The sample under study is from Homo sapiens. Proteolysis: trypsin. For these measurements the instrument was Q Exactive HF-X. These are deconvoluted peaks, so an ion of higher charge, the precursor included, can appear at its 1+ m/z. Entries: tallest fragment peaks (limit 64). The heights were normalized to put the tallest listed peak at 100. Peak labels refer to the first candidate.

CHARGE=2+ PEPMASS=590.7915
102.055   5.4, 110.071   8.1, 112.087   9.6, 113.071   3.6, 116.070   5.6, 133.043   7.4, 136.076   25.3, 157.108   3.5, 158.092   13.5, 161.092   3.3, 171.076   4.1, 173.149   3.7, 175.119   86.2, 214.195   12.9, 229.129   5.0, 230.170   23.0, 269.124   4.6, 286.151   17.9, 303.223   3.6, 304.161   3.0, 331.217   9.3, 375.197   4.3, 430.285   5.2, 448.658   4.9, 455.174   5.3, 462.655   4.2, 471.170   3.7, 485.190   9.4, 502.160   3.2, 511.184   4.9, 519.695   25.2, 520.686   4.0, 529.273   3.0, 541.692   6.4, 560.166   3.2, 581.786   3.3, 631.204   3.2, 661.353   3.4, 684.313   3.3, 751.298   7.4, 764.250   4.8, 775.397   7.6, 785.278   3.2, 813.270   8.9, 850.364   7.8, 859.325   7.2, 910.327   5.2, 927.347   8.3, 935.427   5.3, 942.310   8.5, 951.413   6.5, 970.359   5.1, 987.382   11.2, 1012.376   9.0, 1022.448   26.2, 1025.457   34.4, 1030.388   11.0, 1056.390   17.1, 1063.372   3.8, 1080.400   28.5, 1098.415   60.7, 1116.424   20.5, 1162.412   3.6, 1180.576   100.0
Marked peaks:
ion	m/z
y1	175.119
y7	751.298
y8	850.364
b1	331.217
b2	430.285
b4	661.353
b6	775.397
b7	935.427
y1-H2O	157.108
y1-NH3	158.092
y2-NH3	229.129
a1	303.223
precursor-H2O^2	581.786
precursor	1180.576
imm. R-NH3	112.087
imm. C(cam)	133.043
cleaved tag	230.170
Putative IDs:
* (tmt)-TVC(cam)AGGC(cam)AR: 0.99
Calculated monoisotopic mass: 1179.5692 Da | Precursor error: -0.6 ppm | Explained intensity: 39% | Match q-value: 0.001 | Taxon: Homo sapiens | Observed mass: 1179.568 Da | Residues whose order the peaks leave open: C3-A4